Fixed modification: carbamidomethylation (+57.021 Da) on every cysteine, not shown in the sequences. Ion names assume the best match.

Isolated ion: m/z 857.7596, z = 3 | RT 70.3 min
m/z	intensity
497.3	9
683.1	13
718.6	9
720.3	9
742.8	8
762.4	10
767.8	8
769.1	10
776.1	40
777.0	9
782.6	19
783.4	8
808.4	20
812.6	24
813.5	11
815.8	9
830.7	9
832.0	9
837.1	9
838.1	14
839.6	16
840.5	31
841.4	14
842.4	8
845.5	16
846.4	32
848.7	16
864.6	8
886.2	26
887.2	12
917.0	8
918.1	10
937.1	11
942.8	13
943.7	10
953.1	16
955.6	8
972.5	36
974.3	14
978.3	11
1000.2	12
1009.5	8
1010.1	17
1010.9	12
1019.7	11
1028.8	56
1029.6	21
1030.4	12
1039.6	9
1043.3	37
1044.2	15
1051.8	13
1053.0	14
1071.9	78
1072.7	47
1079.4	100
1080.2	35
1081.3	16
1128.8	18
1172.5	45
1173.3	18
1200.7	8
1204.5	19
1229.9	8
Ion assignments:
y_8+	1039.6
y_11++ +PLD	683.1
y_12++ +A	718.6
y_13++ +T	769.1
y_14++ +S	812.6
y_15++ +F	886.2
y_16++ +I	942.8
y_17++ +D	1000.2
y_18++ +G	1028.8
y_19++ +T	1079.4
y_20++ +V	1128.8
y_21++ +S	1172.5
y_22++ +D	1229.9
Proposed sequence: IDSVTGDIFSTAPLDRETESVYR, 99%
Modified residues: none | Molecular formula: C111H175N29O41 | Calculated mass: 2570.2500 Da | Intensity explained: 29% | Bonds covered: 13 of 22 | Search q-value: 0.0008 | Measured neutral mass: 2570.257 Da | Order taken from the database: P13-D15, R16-R23

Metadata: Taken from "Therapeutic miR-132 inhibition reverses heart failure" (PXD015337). Source organism: Rattus norvegicus. Recorded for this sample: material: neonatal rat cardiomyocytes, membrane protein fraction. Protease used: trypsin. Acquisition instrument: Orbitrap Fusion Lumos. Expect fragment mass errors of up to 0.5 m/z.